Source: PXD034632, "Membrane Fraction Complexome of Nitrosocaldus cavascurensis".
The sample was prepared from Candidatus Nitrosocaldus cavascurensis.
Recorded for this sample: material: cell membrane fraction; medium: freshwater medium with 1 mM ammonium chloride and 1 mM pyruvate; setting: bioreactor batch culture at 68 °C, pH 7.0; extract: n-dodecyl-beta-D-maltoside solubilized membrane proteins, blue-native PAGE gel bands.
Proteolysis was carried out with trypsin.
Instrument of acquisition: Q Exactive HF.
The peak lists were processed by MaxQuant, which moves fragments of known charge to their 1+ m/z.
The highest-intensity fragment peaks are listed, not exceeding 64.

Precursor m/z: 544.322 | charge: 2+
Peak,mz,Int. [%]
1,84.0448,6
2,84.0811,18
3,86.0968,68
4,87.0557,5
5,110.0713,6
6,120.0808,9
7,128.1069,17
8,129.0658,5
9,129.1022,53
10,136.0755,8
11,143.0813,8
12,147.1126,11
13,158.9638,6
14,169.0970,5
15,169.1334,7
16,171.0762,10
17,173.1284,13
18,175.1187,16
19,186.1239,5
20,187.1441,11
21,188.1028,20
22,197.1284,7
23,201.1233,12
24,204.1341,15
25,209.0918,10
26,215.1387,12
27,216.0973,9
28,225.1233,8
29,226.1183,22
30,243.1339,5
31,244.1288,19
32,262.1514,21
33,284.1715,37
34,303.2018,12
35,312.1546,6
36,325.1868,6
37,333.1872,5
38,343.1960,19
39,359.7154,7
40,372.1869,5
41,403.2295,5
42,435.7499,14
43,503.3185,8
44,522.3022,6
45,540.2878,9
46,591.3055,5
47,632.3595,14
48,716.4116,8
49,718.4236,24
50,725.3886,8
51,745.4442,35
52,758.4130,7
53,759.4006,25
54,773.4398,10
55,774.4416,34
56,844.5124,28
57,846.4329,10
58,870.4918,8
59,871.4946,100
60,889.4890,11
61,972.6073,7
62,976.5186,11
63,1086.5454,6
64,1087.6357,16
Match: DKVLESIVGK
Match probability: 99%
Other possibilities: nothing close
Mods: none
Formula: C48H86N12O16
Calculated mass: 1086.6285 Da
From protein: V-type proton ATPase subunit E (atpE, A0A2K5ANP8)
Position in protein: 6-15
Taxon: Candidatus Nitrosocaldus
Cleavage: one end was not made by the enzyme
Stretches of unproven order: S6-I7
Annotated peaks: imm. E-H2O 84.0448, imm. K-NH3 84.0811, imm. L/I 86.0968, y1-H2O+ 129.1022, y1+ 147.1126, y2-H2O+ 186.1239, y2+ 204.1341, b2-H2O+ 226.1183, b2+ 244.1288, y3+ 303.2018, b3-H2O+ 325.1868, b3+ 343.1960, y5+ 503.3185, y6+ 632.3595, y7+ 745.4442, y8+ 844.5124, y9+ 972.6073, precursor+ 1087.6357